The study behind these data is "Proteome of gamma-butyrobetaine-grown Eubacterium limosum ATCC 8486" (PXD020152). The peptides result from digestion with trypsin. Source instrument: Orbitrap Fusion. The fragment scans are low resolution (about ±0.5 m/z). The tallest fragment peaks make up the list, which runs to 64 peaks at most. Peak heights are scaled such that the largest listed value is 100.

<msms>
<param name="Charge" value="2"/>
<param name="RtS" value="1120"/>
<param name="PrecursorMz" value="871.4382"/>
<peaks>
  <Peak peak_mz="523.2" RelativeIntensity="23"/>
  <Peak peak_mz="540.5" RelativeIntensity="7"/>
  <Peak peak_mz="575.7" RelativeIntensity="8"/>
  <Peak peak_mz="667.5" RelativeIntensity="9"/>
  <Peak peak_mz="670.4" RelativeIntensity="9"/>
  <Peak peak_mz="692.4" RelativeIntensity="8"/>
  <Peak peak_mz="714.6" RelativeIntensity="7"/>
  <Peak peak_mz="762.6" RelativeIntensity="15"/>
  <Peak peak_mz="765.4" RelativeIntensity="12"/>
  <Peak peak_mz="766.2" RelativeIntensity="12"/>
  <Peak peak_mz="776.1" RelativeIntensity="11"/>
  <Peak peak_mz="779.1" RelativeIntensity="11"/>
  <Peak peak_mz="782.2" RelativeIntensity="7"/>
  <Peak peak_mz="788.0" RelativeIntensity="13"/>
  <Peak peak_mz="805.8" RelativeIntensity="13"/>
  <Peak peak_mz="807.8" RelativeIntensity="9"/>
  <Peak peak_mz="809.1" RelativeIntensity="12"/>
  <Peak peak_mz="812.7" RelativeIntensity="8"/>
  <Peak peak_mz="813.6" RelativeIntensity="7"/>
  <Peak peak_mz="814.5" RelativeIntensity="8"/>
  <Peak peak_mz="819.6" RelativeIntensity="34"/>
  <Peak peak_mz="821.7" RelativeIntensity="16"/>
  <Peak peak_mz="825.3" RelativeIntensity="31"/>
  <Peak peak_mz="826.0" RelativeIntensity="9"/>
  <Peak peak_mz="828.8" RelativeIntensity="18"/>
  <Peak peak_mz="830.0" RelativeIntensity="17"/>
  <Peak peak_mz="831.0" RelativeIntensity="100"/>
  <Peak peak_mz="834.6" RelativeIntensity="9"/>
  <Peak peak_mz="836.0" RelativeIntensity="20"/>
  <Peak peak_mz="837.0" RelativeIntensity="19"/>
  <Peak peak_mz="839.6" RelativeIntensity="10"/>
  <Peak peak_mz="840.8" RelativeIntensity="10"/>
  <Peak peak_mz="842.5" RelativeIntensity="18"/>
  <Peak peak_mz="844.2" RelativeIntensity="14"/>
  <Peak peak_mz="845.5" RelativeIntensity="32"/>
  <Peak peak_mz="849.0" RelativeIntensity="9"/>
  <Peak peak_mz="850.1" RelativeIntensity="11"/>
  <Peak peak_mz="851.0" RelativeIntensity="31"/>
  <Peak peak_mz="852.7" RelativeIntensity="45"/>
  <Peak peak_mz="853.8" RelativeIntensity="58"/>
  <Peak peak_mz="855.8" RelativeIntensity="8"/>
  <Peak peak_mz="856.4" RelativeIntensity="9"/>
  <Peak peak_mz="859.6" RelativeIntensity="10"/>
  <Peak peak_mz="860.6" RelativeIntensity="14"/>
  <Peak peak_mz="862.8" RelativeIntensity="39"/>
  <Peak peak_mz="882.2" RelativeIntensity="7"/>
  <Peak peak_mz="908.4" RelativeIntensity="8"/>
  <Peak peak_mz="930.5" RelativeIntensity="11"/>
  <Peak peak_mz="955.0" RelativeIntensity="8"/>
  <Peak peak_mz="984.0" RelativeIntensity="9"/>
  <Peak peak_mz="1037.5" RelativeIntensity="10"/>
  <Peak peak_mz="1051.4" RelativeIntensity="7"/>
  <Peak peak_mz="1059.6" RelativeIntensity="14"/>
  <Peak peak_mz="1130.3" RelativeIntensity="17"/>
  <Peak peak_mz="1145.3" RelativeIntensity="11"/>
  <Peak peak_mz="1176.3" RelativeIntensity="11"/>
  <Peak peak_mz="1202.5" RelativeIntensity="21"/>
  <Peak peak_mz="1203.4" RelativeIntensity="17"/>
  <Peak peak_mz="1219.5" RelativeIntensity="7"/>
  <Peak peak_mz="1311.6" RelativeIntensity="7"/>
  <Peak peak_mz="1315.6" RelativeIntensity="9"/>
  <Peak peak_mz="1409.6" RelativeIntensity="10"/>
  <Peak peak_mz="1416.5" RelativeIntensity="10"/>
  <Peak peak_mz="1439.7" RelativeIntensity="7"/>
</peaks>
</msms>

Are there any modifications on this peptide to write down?
Negative.

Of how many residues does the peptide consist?
Number of residues: 17.

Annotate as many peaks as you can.
y5 at 523.2; y6 +F at 670.4; y11 at 1145.3; y12 +G at 1202.5; y13 +L at 1315.6; y14 +T at 1416.5; y15²⁺ +L at 765.4; b5 at 540.5; b12 at 1219.5; precursor-H2O²⁺ at 862.8; y12 M+1 at 1203.4

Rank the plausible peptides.
IVLTLGSEGAMFSDSSK (prob. 99%)

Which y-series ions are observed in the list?
y5, y6, y11, y12, y13, y14 and y15.

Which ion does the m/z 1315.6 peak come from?
Identity of m/z 1315.6: y13 - the last 13 residues (LGSEGAMFSDSSK), charge 1+.